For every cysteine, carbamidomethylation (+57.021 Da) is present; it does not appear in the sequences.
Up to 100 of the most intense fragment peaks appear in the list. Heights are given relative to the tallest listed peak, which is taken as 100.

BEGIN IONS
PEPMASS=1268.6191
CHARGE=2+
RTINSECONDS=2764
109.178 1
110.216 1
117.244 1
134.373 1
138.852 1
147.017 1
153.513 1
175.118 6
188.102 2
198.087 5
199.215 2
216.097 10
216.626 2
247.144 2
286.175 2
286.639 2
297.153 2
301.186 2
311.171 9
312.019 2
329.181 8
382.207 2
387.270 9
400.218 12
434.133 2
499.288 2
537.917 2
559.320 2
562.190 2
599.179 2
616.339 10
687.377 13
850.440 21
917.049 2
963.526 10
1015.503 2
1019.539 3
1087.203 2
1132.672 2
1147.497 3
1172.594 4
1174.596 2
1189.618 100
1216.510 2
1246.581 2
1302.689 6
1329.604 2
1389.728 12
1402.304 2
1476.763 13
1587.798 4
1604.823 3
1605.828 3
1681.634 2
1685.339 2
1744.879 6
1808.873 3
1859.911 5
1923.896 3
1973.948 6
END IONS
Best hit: NTIAVNDGM(ox)QSSIPEIYAGGDIVR
Est. probability: 99%
Modifications: oxidation on M9; Elemental formula: C107H174N30O39S; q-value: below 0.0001; Neutral mass: 2535.224 Da; Residues the ladder does not order: N1-T2, G8-M9, P14-E15, G20-D21, I22-V23
Peak annotations:
175.12,y1
387.27,y3
559.32,y5
616.34,y6
687.38,y7
850.44,y8
963.53,y9
1189.62,y11
1302.69,y12
1389.73,y13
1476.76,y14
1604.82,y15
1808.87,y17
1923.90,y18
216.10,b2
329.18,b3
400.22,b4
499.29,b5
1147.50,b11
1172.59,y11-NH3
1587.80,y15-NH3
1744.88,y17-CH4SO
1859.91,y18-CH4SO
1973.95,y19-CH4SO
198.09,b2-H2O
311.17,b3-H2O
382.21,b4-H2O
1216.51,b12-H2O
1329.60,b13-H2O
188.10,a2
301.19,a3
286.18,internal TIA
434.13,internal NDGM(ox)
1605.83,y15 iso1

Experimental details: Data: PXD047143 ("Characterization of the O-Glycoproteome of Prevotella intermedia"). The sample material stems from Prevotella intermedia ATCC 25611 = DSM 20706. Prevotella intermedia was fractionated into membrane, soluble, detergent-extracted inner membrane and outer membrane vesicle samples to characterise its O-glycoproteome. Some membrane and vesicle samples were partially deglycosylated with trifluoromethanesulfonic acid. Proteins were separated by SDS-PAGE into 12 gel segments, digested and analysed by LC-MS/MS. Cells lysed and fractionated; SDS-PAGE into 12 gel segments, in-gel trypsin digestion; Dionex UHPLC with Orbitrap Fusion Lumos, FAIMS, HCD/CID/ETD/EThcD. Conditions of this sample: strain: ATCC 25611. The proteins had been digested by trypsin. Instrument for these spectra: Orbitrap Fusion Lumos.